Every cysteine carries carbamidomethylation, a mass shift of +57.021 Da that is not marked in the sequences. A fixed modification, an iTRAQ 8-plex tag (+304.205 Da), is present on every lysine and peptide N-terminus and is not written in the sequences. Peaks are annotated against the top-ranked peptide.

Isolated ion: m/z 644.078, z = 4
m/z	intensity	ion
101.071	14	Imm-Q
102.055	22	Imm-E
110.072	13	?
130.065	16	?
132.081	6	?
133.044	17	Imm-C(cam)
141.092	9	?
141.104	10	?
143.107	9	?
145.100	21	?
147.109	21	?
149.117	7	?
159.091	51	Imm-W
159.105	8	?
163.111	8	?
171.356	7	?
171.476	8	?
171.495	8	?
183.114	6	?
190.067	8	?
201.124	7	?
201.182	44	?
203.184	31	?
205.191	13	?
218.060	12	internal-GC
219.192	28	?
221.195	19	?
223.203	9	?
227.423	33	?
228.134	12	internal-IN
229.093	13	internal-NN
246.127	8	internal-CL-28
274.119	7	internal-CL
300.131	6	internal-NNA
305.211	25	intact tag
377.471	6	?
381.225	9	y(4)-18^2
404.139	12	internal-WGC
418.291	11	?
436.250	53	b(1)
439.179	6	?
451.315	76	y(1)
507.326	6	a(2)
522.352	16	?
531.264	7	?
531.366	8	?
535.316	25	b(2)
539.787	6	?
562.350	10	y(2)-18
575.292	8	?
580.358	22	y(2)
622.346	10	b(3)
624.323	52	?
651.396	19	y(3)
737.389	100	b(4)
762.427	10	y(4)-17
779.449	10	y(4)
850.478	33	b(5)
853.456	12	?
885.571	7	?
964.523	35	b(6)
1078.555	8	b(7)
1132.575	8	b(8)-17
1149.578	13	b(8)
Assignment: MVSDINNAWGCLEQAEK
ID confidence: 99%
Modifications: only the fixed ones
Chemical formula: C96[13C]14H177N29[15N]2O35S2
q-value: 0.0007
Protein: Actinin alpha 1 (ACTN1, A0A452ETN5)
Protein positions: 360-376
Stretches of unproven order: W9-E13

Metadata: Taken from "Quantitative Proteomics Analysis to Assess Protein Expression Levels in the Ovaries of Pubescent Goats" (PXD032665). Species sampled: Capra hircus. The sample: strain: Anhui white goat; material: ovary; itraq mix: prepubertal and pubertal ovaries. The digestion used trypsin. Measurements were performed with Q Exactive HF as the instrument.